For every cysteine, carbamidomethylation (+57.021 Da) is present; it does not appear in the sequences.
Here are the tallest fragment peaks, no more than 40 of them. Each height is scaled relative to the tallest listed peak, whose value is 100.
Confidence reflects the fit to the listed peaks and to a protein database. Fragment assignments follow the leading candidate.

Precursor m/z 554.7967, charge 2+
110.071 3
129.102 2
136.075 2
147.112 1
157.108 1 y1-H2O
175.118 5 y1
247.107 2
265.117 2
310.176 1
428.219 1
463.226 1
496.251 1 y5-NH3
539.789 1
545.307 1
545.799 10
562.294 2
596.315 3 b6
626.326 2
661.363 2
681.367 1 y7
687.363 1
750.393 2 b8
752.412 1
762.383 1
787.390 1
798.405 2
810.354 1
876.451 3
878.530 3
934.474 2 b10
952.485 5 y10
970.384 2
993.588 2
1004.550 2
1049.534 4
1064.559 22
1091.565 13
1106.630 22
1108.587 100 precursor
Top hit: RPSSPAPGPSR (confidence 0.90)
Precursor mass error: +0.3 ppm; Cleavages seen: 5 of 10; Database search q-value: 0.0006; Species: Mus musculus

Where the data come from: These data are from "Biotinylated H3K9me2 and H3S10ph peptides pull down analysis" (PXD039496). Sample species: Mus musculus. Conditions of this sample: strain: EGFP-SSC cell line; material: spermatogonial stem cell lysate; treatment: H3S10ph peptide bait; time: 48 h differentiation co-culture; extract: biotin-streptavidin peptide pull-down, on-bead digest. The protein sample was treated with trypsin for digestion. Acquired on Orbitrap Fusion Lumos. Peaks come from MaxQuant's processed lists, in which most multiply charged fragments are given as 1+.